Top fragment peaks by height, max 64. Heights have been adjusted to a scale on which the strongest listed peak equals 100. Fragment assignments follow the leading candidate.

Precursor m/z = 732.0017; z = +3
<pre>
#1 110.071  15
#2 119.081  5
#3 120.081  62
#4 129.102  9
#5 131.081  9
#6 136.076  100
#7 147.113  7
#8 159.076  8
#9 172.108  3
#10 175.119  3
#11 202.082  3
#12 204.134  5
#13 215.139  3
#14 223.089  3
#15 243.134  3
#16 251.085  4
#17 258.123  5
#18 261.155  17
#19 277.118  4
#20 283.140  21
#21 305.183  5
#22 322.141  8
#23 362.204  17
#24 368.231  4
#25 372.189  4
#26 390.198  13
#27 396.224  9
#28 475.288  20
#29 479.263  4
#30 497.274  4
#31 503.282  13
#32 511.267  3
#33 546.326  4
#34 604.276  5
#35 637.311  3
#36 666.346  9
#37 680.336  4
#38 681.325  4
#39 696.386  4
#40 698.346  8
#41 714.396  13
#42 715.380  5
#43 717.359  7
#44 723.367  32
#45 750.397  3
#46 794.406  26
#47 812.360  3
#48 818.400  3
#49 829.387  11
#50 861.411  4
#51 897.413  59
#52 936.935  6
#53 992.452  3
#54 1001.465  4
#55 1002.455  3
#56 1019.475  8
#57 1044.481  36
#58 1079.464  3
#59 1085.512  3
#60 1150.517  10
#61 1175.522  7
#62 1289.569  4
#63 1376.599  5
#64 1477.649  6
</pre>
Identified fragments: {"y1": 147.113, "y2": 204.134, "y3": 261.155, "y3²⁺": 131.081, "y4": 390.198, "y5": 503.282, "y6": 666.346, "y7": 723.367, "y8": 794.406, "y9": 897.413, "y10": 1044.481, "y11": 1175.522, "y12": 1289.569, "y13": 1376.599, "y14": 1477.649, "y18²⁺": 936.935, "b2": 159.076, "b3": 322.141, "b6": 604.276, "b7": 717.359, "b8": 818.400, "b10": 1019.475, "b11": 1150.517, "y1-H2O": 129.102, "y4-H2O": 372.189, "b10-H2O": 1001.465, "b10-NH3": 1002.455, "internal SN": 202.082, "internal IT": 215.139, "internal FC-CO": 223.089, "internal LE": 243.134, "internal FC": 251.085, "internal PGQ": 283.140, "internal PGQI": 396.224, "internal PGQIT": 497.274, "imm F": 120.081, "imm Y": 136.076}
Potential peptides:
- SAYPGQITSNMFCAGYLEGGK, near certain, 99%
Mods: none | Formula: C96H144N24O31S2 | Matched intensity: 77% | Bond coverage: 17 of 20 | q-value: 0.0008 | Protein's organism: Bos taurus | Measured neutral mass: 2192.983 Da

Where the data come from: Species listed for the study: Homo sapiens and Mus musculus. Sample details: strain: C57BL/6; material: cerebellum; genotype: wild type; extract: whole tissue lysate (8 M urea); method: Orbitrap Exploris 480. enzyme=trypsin. Frag. method: HCD.